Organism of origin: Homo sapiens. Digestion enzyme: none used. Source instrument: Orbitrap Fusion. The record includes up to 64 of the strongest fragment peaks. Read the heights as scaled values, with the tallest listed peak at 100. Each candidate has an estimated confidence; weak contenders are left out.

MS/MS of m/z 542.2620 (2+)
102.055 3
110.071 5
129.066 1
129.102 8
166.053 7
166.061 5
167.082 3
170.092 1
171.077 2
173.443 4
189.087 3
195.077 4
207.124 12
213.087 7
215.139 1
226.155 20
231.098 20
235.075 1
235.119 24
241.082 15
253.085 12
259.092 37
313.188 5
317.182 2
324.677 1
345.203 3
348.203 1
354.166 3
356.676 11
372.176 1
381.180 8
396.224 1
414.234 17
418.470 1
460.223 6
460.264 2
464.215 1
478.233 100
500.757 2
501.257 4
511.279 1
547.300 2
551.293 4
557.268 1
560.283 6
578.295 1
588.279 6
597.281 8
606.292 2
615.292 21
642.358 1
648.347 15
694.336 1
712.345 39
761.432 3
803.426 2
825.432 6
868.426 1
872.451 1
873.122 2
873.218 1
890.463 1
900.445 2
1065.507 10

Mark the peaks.
* 166.053 = y1 +M(+15.99)
* 253.085 = y2 +S
* 381.180 = y3 +K
* 478.233 = y4 +P
* 615.292 = y5 +H
* 712.345 = y6 +P
* 356.676 = y6++
* 825.432 = y7 +L
* 259.092 = b2 +EE
* 372.176 = b3 +L
* 606.292 = b5 +PH
* 189.087 = y2-CH4SO
* 235.075 = y2-H2O
* 317.182 = y3-CH4SO
* 414.234 = y4-CH4SO
* 460.223 = y4-H2O
* 551.293 = y5-CH4SO
* 597.281 = y5-H2O
* 648.347 = y6-CH4SO
* 694.336 = y6-H2O
* 324.677 = y6-CH4SO++
* 761.432 = y7-CH4SO
* 241.082 = b2-H2O
* 354.166 = b3-H2O
* 588.279 = b5-H2O
* 102.055 = a1
* 231.098 = a2
* 578.295 = a5
* 207.124 = internal-PH-CO
* 226.155 = internal-PK
* 235.119 = internal-PH
* 313.188 = internal-PKS
* 348.203 = internal-LPH
* 460.264 = internal-PHPK
* 547.300 = internal-PHPKS
* 110.071 = imm(H)

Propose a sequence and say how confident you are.
EELPHPKSM(+15.99) (prob. 0.99)